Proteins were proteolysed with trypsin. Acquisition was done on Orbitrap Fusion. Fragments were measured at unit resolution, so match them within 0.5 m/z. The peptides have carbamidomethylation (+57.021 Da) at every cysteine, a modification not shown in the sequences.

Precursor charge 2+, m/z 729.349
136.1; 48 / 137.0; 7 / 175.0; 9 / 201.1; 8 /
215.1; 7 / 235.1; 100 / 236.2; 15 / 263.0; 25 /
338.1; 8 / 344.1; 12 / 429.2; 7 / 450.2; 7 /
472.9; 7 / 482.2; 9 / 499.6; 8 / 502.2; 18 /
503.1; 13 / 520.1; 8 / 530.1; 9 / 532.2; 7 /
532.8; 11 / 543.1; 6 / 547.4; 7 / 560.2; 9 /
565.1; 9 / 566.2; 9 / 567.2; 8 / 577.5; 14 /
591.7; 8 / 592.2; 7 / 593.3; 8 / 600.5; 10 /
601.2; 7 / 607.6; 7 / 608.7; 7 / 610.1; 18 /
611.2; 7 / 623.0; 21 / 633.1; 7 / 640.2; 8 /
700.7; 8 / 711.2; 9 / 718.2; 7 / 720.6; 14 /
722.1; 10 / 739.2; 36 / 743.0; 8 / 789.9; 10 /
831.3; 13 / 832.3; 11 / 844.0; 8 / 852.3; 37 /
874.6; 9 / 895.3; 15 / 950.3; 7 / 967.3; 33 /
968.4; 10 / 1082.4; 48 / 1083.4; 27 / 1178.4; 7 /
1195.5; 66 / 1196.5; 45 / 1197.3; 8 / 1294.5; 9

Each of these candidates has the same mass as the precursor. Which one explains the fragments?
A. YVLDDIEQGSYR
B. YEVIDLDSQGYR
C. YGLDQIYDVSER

Option: A; peptide: YVLDDIEQGSYR.

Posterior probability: 0.99
Assignments:
y1 +R	175.0
y2 +Y	338.1
y4 +GS	482.2
y5 +Q	610.1
y6 +E	739.2
y7 +I	852.3
y8 +D	967.3
y9 +D	1082.4
y10 +L	1195.5
y11 +V	1294.5
b2 +YV	263.0
y5-H2O	592.2
y5-NH3	593.3
y8-NH3	950.3
y9-H2O 2+	532.8
y10-NH3	1178.4
a2	235.1
y5 M+1	611.2
y8 M+1	968.4
y9 M+1	1083.4
y10 M+1	1196.5